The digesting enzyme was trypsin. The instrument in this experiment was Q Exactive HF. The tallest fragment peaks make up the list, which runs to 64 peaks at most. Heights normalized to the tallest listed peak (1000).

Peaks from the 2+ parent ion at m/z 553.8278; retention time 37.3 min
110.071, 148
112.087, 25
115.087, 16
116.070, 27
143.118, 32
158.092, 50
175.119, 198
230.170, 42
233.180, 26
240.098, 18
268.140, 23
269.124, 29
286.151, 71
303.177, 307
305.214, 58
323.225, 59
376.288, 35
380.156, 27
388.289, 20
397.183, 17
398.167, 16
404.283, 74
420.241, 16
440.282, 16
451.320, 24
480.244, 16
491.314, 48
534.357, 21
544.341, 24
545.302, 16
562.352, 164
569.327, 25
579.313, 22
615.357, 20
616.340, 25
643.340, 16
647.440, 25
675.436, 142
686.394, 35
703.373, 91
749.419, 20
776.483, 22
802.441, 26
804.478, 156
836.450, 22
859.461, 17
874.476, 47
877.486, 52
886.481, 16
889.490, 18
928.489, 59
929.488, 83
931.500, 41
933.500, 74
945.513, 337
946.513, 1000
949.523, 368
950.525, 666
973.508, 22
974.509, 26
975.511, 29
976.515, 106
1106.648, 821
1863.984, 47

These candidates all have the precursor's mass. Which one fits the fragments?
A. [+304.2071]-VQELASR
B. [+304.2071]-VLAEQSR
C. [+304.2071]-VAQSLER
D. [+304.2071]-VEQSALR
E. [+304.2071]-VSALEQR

E

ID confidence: firm
Interpreted peaks:
112.09,imm R-NH3
158.09,y1-NH3
175.12,y1
286.15,y2-NH3
303.18,y2
305.21,cleaved tag
376.29,a1
404.28,b1
491.31,b2
534.36,a3
544.34,b3-H2O
545.30,y4
562.35,b3
616.34,y5
647.44,a4
675.44,b4
703.37,y6
776.48,a5
804.48,b5
1106.65,p